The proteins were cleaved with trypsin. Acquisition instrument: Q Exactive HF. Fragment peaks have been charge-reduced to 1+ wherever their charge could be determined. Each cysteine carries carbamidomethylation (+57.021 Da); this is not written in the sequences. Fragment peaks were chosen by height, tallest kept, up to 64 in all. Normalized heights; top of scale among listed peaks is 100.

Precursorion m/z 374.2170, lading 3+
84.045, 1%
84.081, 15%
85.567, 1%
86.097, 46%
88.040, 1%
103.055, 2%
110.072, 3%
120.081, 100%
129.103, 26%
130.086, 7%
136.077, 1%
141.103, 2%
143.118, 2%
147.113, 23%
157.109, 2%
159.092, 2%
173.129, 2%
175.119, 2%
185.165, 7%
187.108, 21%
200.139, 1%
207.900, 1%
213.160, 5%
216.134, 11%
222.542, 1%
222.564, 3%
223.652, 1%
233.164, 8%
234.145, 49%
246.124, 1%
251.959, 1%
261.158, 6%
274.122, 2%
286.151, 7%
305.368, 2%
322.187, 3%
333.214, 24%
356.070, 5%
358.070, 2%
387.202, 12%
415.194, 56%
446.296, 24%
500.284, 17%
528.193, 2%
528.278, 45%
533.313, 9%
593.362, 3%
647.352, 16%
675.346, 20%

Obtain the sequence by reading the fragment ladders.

The 3+ precursor ion, m/z 374.2170, has neutral mass 1119.629 Da.

Starting from water plus a proton (19.018), the y series reads from the C-terminus:
y1 147.113: +128.095 = K
y2 234.145: +87.032 = S
y3 333.214: +99.069 = V
y4 446.296: +113.082 = L/I
y5 593.362: +147.066 = F
Subtracting the last y ion from MH+: 527.27 = residues left unassigned

The b series goes from the N-terminus, and its starting value is a proton (1.007):
b2 286.151: +285.144 = tentatively E + R, or V + W, order unknown
b3 415.194: +129.043 = E
b4 528.278: +113.084 = L/I
b5 675.346: +147.068 = F

So far the sequence reads [285.144 Da]ELFLVSK, with masses in place of the unread parts. L = Leu or Ile.

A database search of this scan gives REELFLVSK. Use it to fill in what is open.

The gap of 285.144 is RE, calculated 285.144.
Whole peptide: calculated 1119.629 Da, measured 1119.629.

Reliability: 99%
Peak labels: 120.08 -> imm. F; 415.19 -> b3; 234.15 -> y2; 86.10 -> imm. L/I; 528.28 -> b4; 129.10 -> y1-H2O; 333.21 -> y3; 446.30 -> y4; 147.11 -> y1; 187.11 -> int(VS); 675.35 -> b5; 500.28 -> a4; 647.35 -> a5; 84.08 -> imm. K-NH3; 387.20 -> a3; 216.13 -> y2-H2O; 233.16 -> int(LF-CO); 130.09 -> y1-NH3; 286.15 -> b2; 185.17 -> int(LV-CO); 261.16 -> int(LF); 213.16 -> int(LV); 593.36 -> y5; 84.05 -> imm. E-H2O; 223.65 -> y4^2+